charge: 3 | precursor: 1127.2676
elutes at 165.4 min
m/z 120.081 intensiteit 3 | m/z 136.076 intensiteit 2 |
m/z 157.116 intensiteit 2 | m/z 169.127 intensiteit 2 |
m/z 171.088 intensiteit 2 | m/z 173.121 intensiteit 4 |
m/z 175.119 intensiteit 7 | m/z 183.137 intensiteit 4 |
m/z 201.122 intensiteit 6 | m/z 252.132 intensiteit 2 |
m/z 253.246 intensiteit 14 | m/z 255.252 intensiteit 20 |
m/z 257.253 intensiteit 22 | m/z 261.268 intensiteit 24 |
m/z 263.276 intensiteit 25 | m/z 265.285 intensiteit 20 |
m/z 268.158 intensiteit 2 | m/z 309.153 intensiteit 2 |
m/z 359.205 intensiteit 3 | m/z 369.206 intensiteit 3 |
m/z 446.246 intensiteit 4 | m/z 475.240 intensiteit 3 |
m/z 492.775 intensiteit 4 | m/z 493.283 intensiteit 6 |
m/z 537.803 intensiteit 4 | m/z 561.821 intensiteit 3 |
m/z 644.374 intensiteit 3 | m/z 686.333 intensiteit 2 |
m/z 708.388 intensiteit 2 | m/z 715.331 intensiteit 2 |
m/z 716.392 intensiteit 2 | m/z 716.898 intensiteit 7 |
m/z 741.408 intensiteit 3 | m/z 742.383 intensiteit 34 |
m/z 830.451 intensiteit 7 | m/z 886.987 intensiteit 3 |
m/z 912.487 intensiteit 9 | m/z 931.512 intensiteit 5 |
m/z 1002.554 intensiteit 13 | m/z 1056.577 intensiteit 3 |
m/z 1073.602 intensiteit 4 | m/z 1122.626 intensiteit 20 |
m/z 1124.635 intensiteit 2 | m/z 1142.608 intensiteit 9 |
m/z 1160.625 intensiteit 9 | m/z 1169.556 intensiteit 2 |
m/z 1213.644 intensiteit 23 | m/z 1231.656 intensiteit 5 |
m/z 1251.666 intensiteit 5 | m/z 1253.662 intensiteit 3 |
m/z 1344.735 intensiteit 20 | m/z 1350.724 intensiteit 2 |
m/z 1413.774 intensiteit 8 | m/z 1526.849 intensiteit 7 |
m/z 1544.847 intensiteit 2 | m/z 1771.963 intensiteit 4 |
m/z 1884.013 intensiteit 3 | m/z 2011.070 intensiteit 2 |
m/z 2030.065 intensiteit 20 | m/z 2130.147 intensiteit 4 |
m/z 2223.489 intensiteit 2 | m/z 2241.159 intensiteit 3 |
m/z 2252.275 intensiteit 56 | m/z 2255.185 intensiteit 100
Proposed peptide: (tmtpro)-GPGQVSTAASALSLDLQEVEPLGLPQASPSR (0.99)
PTMs: a TMTpro tag on the N-terminus; Theoretical neutral mass: 3378.7956 Da; Matched intensity: 37%; Bond coverage: 15 of 30; Measured neutral mass: 3378.781 Da; Residues whose order the peaks leave open: G1-Q4, V5-T7, S13-L14, D15-E18, P21-L22, G23-L24, P25-S28, P29-S30
Labelled peaks: y1 (175.119); y3 (359.205); y11 2+ (561.821); b4 (644.374); y7 (742.383); y9 (912.487); b7 (931.512); b8 (1002.554); b9-NH3 (1056.577); b9 (1073.602); y11 (1122.626); b10-H2O (1142.608); b10 (1160.625); b11-H2O (1213.644); b11 (1231.656); y12 (1251.666); b12 (1344.735); y13 (1350.724); b13-H2O (1413.774); b14-H2O (1526.849); b14 (1544.847); b17-NH3 (1884.013); b18 (2030.065); b20-NH3 (2241.159)

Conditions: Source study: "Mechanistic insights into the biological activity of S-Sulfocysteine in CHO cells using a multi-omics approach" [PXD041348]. Taxonomy: Cricetulus griseus. Conditions of this sample: run type: fraction series; strain: CHO-K1 GS; material: cells; extract: tryptic peptides, high pH reversed-phase fraction; fraction: fraction 3. The enzyme used for digestion was trypsin. The mass spectrometer was timsTOF Pro.